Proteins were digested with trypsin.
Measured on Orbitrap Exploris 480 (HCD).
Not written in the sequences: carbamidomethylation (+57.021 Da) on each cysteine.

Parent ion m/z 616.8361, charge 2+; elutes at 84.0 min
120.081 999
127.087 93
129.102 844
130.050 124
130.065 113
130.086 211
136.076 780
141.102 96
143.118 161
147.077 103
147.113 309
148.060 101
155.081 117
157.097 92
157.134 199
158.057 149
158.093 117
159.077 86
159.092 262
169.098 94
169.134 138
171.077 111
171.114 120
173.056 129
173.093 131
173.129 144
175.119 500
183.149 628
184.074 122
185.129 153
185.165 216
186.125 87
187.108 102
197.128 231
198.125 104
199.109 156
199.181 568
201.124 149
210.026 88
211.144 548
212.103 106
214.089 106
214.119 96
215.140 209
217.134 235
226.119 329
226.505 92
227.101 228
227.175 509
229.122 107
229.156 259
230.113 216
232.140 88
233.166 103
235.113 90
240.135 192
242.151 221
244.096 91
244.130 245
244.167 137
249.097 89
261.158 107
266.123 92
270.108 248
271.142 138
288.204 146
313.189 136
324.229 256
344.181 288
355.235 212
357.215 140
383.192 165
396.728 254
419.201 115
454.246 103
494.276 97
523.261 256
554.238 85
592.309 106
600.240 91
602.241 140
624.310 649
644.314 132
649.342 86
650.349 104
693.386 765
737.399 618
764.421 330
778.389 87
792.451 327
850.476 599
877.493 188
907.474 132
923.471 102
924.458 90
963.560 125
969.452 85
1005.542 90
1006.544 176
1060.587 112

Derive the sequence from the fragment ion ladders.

The precursor at m/z 616.8361, charge 2+, has a neutral mass of 1231.658 Da.

Reading the y ions from the C-terminus, with water plus a proton (19.018) as the start:
y1 175.119: +156.101 = R
y2 232.140: +57.021 = G
y 523.261: +291.121 = a gap consistent with Q + Y
y 624.310: +101.049 = T
y 737.399: +113.089 = L/I
y 850.476: +113.077 = L/I
y 963.560: +113.084 = L/I
MH+ exceeds the last y ion by 269.10, corresponding to a gap (residues unknown)

b-ion ladder, read starting at the N-terminus, from a single proton (1.007):
b 173.056: +172.049 = a gap consistent with D + G
b 270.108: +97.052 = P
b 383.192: +113.084 = L/I

Together the steps give (172.049 Da)PLLLT(291.121 Da)GR, with each open stretch written as its mass. L = Leu or Ile.

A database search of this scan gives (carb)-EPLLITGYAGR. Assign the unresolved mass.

- (carb)-E: calculated 172.048, observed 172.049
- GYA: calculated 291.122, observed 291.121
Peptide mass: 1231.656 Da (calculated).

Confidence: 0.90
Explained peaks: 136.08 -> immonium Y, 158.09 -> y1-NH3, 173.06 -> b1, 175.12 -> y1, 232.14 -> y2, 270.11 -> b2, 324.23 -> PLL internal, 383.19 -> b3, 523.26 -> y5, 624.31 -> y6, 737.40 -> y7, 850.48 -> y8, 963.56 -> y9